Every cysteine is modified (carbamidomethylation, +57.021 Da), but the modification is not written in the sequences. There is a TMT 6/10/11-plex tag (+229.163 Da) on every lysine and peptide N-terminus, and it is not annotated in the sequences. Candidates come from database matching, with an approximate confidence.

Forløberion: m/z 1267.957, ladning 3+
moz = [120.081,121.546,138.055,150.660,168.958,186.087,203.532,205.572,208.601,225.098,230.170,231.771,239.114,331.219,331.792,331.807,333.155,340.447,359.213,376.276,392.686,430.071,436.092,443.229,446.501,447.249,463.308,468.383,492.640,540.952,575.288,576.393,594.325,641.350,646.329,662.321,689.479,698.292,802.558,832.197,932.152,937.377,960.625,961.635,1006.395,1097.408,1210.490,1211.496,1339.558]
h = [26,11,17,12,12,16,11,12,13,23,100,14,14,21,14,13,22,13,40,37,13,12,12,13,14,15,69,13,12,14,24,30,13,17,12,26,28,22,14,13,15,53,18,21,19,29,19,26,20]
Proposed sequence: ESESCDCLQGFQLTHSLGGGTGSGM[+15.9949]GTLLISK
Posterior probability: 90%
Other candidates: none in contention
Modifications: oxidation on M25
Molecular formula: C153[13C]8H263N41[15N]2O56S3
Order not shown by the fragments: S2-E3, C5-D6, Q9-M25, G26-T27
Assignments: 230.170 tag ion, 463.308 y2, 937.377 b6, 359.213 b1, 376.276 y1, 576.393 y3, 1097.408 b7, 689.479 y4, 120.081 imm F, 662.321 b4, 1211.496 b8 iso1, 575.288 b3, 225.098 internal HS, 333.155 internal QGF, 331.219 a1, 961.635 y7 iso1, 1210.490 b8, 960.625 y7, 186.087 internal QG, 239.114 internal TH, 802.558 y5, 436.092 internal CDC

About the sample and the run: Sample: Mus musculus. Experimental condition: material: spinal cord, Triton X-100 insoluble fraction; extract: 0.5% Triton X-100 insoluble fraction. The peptides result from digestion with trypsin. Mass spectrometer: Orbitrap Fusion Lumos.